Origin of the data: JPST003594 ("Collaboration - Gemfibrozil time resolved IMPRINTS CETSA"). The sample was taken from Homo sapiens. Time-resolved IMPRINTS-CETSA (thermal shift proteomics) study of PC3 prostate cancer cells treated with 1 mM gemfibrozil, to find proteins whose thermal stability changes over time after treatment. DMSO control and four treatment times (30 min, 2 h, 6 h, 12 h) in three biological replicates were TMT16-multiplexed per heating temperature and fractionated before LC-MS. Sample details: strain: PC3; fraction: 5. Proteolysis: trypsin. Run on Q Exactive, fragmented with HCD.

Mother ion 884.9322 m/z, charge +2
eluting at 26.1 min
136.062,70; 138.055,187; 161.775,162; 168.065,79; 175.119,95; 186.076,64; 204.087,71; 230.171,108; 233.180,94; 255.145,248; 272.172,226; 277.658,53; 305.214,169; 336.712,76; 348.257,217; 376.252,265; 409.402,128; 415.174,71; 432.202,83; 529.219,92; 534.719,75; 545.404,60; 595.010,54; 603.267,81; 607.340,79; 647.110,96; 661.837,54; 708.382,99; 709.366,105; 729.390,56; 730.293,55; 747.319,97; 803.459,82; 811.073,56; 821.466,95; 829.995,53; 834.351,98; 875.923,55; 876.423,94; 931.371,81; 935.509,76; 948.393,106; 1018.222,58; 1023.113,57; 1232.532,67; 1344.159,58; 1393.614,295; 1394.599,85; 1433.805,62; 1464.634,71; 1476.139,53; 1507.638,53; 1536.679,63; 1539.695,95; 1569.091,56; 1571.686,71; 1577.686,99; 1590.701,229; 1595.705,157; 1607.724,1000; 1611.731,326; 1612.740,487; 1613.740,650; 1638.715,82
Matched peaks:
175.119  y1 +R
272.172  y2 +P
432.202  y3 +C[+57.0215]
603.267  y5 +GN
747.319  y7 +GS
834.351  y8 +S
948.393  y9 +N
1393.614  y14
376.252  b1 +[+304.2071]-A
607.340  b4 +SGS
708.382  b5 +T
821.466  b6 +L
935.509  b7 +N
255.145  y2-NH3
415.174  y3-NH3
529.219  y4-NH3
730.293  y7-NH3
931.371  y9-NH3
1232.532  y12-NH3
803.459  b6-H2O
348.257  a1
875.923  parent-H2O++
876.423  parent-NH3++
305.214  tag ion
Best candidate: [+304.2071]-ASGSTLNSGSGNC[+57.0215]PR - 99%
Formula: C63[13C]7H118N22[15N]2O27S; Error: +0.2 ppm; Explained intensity: 35%; Source protein: DDB1- and CUL4-associated factor 5 (DCAF5, Q96JK2); Residues: 800-814; Taxon: Homo sapiens; Order not fixed by the main ion series: S2-S4, G9-S10, G11-N12